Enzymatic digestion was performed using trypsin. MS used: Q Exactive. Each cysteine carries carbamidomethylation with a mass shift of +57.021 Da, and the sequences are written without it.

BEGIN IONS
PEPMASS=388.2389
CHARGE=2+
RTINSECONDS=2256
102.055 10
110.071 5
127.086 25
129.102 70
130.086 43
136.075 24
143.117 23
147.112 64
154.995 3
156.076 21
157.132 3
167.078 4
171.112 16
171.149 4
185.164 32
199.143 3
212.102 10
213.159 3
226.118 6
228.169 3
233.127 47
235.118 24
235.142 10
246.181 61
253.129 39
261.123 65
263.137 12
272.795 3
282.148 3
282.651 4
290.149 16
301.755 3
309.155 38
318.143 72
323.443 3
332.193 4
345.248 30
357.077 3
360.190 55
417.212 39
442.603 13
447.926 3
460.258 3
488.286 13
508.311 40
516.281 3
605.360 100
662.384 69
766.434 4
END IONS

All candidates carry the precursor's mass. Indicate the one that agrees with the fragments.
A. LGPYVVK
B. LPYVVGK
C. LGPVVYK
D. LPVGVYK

Option A, LGPYVVK. Series b and y, matched ions: 7 for A, 2 for B, 5 for C and 2 for D.

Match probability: 0.99
Ion assignments: y1-H2O (129.102); y1-NH3 (130.086); Y immonium (136.075); a2 (143.117); y1 (147.112); b2 (171.112); internal-VV-CO (171.149); internal-VV (199.143); y2-H2O (228.169); internal-PY-CO (233.127); internal-YV-CO (235.142); y2 (246.181); internal-PY (261.123); internal-YV (263.137); internal-GPY (318.143); y3 (345.248); internal-PYV (360.190); internal-GPYV (417.212); y4 (508.311); y5 (605.360); y6 (662.384)